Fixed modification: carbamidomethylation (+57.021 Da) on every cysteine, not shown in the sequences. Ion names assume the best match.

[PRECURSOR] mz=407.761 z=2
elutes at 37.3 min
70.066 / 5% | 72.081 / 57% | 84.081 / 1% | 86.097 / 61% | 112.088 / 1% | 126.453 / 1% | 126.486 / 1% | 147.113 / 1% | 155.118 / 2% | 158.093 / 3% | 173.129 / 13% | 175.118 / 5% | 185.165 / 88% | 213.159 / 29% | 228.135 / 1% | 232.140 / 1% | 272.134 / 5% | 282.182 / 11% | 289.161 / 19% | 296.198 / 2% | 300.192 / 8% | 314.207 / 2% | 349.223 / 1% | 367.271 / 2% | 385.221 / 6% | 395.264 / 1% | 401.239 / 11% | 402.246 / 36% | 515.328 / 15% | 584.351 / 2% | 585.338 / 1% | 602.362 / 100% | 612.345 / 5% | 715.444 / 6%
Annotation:
y1	175.118
y2	232.140
y3	289.161
y4	402.246
y5	515.328
y6	602.362
y7	715.444
b2	213.159
b3	300.192
y1-17	158.093
y3-17	272.134
y4-17	385.221
y6-18	584.351
y6-17	585.338
y7-18^2	349.223
b3-18	282.182
b4-18	395.264
a2	185.165
int IGG	228.135
int LSI-18	296.198
int LSI	314.207
imm(V)	72.081
imm(L/I)	86.097
imm(R-17)	112.088
Putative IDs:
1) VLSIIGGR	99%
Monoisotopic mass: 813.5072 Da
Matched intensity: 91%
From protein: VPS9 domain-containing protein (SMACR_02200, A0A8S8ZMQ9)
Organism: Sordaria macrospora
Measured neutral mass: 813.507 Da
Order not fixed by the main ion series: none

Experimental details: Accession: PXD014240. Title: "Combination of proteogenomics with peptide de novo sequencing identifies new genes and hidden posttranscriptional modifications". The sample originates from Sordaria macrospora. Proteogenomics study refining the genome annotation of the model fungus Sordaria macrospora by combining database searches, six-frame translation and de novo peptide sequencing. Wild-type mycelium was grown in different media (BMM, CM, SWG) and for different times (2 to 7 days) to cover developmental and physiological states, including detection of A-to-I RNA editing events. Proteins were cut into peptides with trypsin.